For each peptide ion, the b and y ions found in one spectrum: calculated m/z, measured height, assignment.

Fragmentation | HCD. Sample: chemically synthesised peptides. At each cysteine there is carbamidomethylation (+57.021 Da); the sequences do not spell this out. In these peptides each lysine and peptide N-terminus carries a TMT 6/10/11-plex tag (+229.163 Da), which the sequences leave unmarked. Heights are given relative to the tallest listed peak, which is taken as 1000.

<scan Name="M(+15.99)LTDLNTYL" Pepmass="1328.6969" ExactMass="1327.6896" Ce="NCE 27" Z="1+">
<mass>377.206 490.290 591.337 706.364 819.448 933.491 952.499 1034.539 1197.602</mass>
<rel_int>350 270 380 1000 660 690 100 680 700</rel_int>
<ion>"b1+" "b2+" "b3+" "b4+" "b5+" "b6+" "y8+" "b7+" "b8+"</ion>
</scan>

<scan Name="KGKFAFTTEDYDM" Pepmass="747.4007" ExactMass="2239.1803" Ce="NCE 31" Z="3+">
<mass>150.058 265.085 294.218 428.149 501.357 574.892 610.410 683.944 734.468 784.992 849.513 907.027 988.558 1046.072</mass>
<rel_int>316 474 53 53 53 79 158 237 211 132 211 1000 158 342</rel_int>
<ion>"y1+" "y2+" "b1++" "y3+" "b3++" "b4++" "b5++" "b6++" "b7++" "b8++" "b9++" "b10++" "b11++" "b12++"</ion>
</scan>

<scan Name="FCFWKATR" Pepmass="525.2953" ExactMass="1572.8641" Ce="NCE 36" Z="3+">
<mass>175.119 276.167 347.204 352.734 377.239 445.774 537.269 599.324 614.341 649.860 684.338 700.383 704.462 870.417 890.541 1037.609</mass>
<rel_int>940 50 130 30 200 110 350 490 1000 580 370 630 50 110 60 50</rel_int>
<ion>"y1+" "y2+" "y3+" "y4++" "b1+" "y5++" "b2+" "y7++" "b5++" "b6++" "b3+" "b7++" "y4+" "b4+" "y5+" "y6+"</ion>
</scan>

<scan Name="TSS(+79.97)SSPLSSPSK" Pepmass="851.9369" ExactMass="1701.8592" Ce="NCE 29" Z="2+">
<mass>331.218 376.276 418.250 560.361 647.393 734.425 759.312 944.561 1031.593 1118.625</mass>
<rel_int>350 610 180 1000 450 450 190 790 160 370</rel_int>
<ion>"b1+" "y1+" "b2+" "y3+" "y4+" "y5+" "b5+" "y7+" "y8+" "y9+"</ion>
</scan>

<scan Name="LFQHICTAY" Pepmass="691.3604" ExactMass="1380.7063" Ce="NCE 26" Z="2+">
<mass>182.081 253.118 343.254 354.166 378.224 434.766 490.323 514.197 514.781 565.305 600.823 618.381 627.281 755.440 764.340 868.524 892.398 1028.555</mass>
<rel_int>50 30 30 40 660 440 50 300 1000 640 920 350 40 840 50 860 20 80</rel_int>
<ion>"y1+" "y2+" "b1+" "y3+" "b4++" "b5++" "b2+" "y4+" "b6++" "b7++" "b8++" "b3+" "y5+" "b4+" "y6+" "b5+" "y7+" "b6+"</ion>
</scan>

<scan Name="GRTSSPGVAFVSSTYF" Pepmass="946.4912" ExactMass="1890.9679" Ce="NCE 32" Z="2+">
<mass>166.086 287.192 329.150 430.197 443.293 486.277 521.796 595.330 631.372 644.864 688.380 718.405 731.896 782.420 863.952 872.479 971.547 1042.584 1174.578 1189.653 1288.721 1375.753 1462.785 1563.833</mass>
<rel_int>39 26 329 53 26 132 447 1000 92 934 671 184 408 605 368 39 132 171 53 171 132 79 39 26</rel_int>
<ion>"y1+" "b1+" "y2+" "y3+" "b2+" "b8++" "b9++" "b10++" "b4+" "b11++" "b12++" "b5+" "b13++" "b14++" "b15++" "b7+" "b8+" "b9+" "y11+" "b10+" "b11+" "b12+" "b13+" "b14+"</ion>
</scan>

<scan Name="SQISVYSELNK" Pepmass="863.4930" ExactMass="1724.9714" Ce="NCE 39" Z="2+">
<mass>317.202 376.276 410.242 445.261 490.319 558.345 603.403 645.377 732.445 744.445 819.477 907.509 982.541 994.541 1081.609 1123.583 1168.641 1236.667 1281.725 1350.710 1409.784</mass>
<rel_int>440 450 20 1000 380 440 310 670 130 360 260 200 270 100 80 150 180 50 50 30 20</rel_int>
<ion>"b1+" "y1+" "y5++" "b2+" "y2+" "b3+" "y3+" "b4+" "y4+" "b5+" "y5+" "b6+" "y6+" "b7+" "y7+" "b8+" "y8+" "b9+" "y9+" "b10+" "y10+"</ion>
</scan>

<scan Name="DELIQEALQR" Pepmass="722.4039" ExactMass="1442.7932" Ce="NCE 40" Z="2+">
<mass>175.119 303.178 345.197 416.262 474.240 487.299 587.324 616.341 700.408 744.400 828.466 857.484 957.509 970.568 1028.546 1099.611 1141.630</mass>
<rel_int>1000 150 600 80 620 420 640 70 460 100 220 100 210 110 170 170 40</rel_int>
<ion>"y1+" "y2+" "b1+" "y3+" "b2+" "y4+" "b3+" "y5+" "b4+" "y6+" "b5+" "y7+" "b6+" "y8+" "b7+" "y9+" "b8+"</ion>
</scan>